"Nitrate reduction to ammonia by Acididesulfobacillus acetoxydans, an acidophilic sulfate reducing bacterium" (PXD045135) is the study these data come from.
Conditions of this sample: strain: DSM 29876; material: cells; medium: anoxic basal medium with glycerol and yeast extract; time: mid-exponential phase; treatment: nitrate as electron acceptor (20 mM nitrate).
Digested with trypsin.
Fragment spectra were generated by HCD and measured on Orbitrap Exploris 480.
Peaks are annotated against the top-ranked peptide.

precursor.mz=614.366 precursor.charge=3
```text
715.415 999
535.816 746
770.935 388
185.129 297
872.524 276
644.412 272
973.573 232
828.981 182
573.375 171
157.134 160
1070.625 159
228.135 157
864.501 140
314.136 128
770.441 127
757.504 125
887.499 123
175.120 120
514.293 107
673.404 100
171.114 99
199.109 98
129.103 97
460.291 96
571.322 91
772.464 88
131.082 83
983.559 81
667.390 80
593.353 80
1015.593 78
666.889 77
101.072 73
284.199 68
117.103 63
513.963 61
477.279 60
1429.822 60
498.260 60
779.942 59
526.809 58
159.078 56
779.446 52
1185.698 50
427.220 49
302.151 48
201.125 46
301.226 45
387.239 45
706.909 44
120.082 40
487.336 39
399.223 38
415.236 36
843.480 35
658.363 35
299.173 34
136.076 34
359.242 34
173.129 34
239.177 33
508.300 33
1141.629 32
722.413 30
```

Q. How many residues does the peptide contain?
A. Residue count: 17.

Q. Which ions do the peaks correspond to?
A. 175.120 y1 +R, 487.336 y4 +ALK, 673.404 y6 +GE, 772.464 y7 +V, 887.499 y8 +D, 1015.593 y9 +K, 508.300 y9 2+, 1185.698 y11 +GL, 593.353 y11 2+, 666.889 y12 2+ +F, 1429.822 y13 +P, 715.415 y13 2+, 779.446 y14 2+ +Q, 828.981 y15 2+ +V, 864.501 y16 2+ +A, 185.129 b2 +LA, 284.199 b3 +V, 706.909 y13-NH3 2+, 770.441 y14-H2O 2+, 770.935 y14-NH3 2+, 157.134 a2, 171.114 internal AV, 228.135 internal VQ, 299.173 internal AVQ, 302.151 internal PFG, 415.236 internal PFGL, 658.363 internal PFGLKD, 101.072 Imm-Q, 120.082 Imm-F, 667.390 y12 2+ isotope, 779.942 y14 2+ isotope

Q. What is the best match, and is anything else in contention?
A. LAVQPFGLKDVGEALKR
P(correct): 0.99
Competing matches: none found
Likely also present: SAPTDLALTLAR (2+, m/z 614.85): 159.078 b2, 359.242 y3, 460.291 y4, 573.375 y5, 644.412 y6, 872.524 y8, 973.573 y9, 1070.625 y10